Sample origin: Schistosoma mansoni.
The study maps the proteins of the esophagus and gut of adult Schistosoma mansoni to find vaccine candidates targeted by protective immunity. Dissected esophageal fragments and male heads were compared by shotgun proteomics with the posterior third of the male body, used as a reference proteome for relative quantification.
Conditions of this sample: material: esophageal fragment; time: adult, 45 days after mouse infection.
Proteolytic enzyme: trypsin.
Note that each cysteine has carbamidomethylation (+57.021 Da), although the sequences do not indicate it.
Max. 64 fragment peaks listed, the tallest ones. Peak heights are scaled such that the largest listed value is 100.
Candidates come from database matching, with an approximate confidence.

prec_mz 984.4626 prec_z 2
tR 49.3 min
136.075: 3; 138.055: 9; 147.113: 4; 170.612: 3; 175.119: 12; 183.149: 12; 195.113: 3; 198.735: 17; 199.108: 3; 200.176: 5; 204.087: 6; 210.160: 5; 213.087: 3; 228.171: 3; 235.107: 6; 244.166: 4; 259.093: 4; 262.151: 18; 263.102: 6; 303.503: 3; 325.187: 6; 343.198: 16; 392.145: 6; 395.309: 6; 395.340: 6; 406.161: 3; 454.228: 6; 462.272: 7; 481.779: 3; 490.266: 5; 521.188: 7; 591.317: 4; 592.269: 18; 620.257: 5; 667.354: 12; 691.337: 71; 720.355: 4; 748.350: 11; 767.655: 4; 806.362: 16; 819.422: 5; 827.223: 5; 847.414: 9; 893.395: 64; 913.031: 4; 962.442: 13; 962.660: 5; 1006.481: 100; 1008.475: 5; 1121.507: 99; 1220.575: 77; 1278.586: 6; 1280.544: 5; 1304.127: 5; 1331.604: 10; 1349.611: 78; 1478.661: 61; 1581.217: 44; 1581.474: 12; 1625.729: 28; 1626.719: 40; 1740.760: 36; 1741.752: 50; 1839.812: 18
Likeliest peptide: KVDFEEVDLSDVSNESR
Confidence: secure, 99%
Mods: none; Formula: C82H130N22O34; Precursor error: -0.7 ppm; Explained intensity: 82%; Bond coverage: 14 of 16; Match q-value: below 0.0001; Protein: Sh3 domain-binding glutamic acid-rich-like protein (G4VTS1); Location: 31-47; Protein's organism: Schistosoma mansoni; Residues the ladder does not order: S13-E15
What each peak is: 175.119 -> y(1); 262.151 -> y(2); 592.269 -> y(5); 691.337 -> y(6); 806.362 -> y(7); 893.395 -> y(8); 1006.481 -> y(9); 1121.507 -> y(10); 1220.575 -> y(11); 1349.611 -> y(12); 1478.661 -> y(13); 1625.729 -> y(14); 1740.760 -> y(15); 1839.812 -> y(16); 228.171 -> b(2); 343.198 -> b(3); 490.266 -> b(4); 748.350 -> b(6); 847.414 -> b(7); 962.442 -> b(8); 1331.604 -> y(12)-H2O; 210.160 -> b(2)-H2O; 325.187 -> b(3)-H2O; 200.176 -> a(2); 462.272 -> a(4); 720.355 -> a(6); 819.422 -> a(7); 235.107 -> int(DF-CO); 259.093 -> int(EE); 263.102 -> int(DF); 392.145 -> int(DFE); 406.161 -> int(FEE); 521.188 -> int(DFEE); 1626.719 -> y(14) 13C; 1741.752 -> y(15) 13C